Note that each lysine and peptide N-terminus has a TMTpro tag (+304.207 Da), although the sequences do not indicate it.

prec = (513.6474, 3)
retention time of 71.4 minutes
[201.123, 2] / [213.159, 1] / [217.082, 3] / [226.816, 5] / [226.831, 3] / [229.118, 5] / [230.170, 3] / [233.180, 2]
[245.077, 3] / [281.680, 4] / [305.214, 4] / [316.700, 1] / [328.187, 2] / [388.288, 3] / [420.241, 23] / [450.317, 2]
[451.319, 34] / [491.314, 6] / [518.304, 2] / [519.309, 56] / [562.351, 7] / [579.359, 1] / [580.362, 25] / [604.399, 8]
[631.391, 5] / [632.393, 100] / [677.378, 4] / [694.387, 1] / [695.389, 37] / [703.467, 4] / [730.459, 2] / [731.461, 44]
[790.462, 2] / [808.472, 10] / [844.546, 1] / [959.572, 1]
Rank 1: DVLVLDEK, near certain
Modified residues: only the fixed ones
Formula: C57[13C]14H121N11[15N]4O21
Calculated monoisotopic mass: 1537.9213 Da
Intensity explained: 93%
Bonds covered: 7 of 7
Protein's organism: Bdellovibrio bacteriovorus
Stretches of unproven order: none
Annotation: y1 +K = 451.319, y2 +E = 580.362, y3 +D = 695.389, y4 +L = 808.472, b1 +D = 420.241, b2 +V = 519.309, b3 +L = 632.393, b4 +V = 731.461, b5 +L = 844.546, b6 +D = 959.572, y2-H2O = 562.351, y2-H2O^2+ = 281.680, y3-H2O = 677.378, y4-H2O = 790.462, a2 = 491.314, a3 = 604.399, a4 = 703.467, internal-LD-CO = 201.123, internal-VL = 213.159, internal-DE-CO = 217.082, internal-LD = 229.118, internal-DE = 245.077, internal-VLD = 328.187, tag ion = 305.214

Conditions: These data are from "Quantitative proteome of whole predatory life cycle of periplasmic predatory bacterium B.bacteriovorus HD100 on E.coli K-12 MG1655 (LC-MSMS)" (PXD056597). Sample from Bdellovibrio bacteriovorus HD100. Sample conditions: strain: HD100 and K-12 MG1655; material: cell pellet; genotype: wild type; medium: Ca/HEPES buffer. Peptides were generated by digestion with trypsin. The peptides were measured on Orbitrap Fusion Lumos.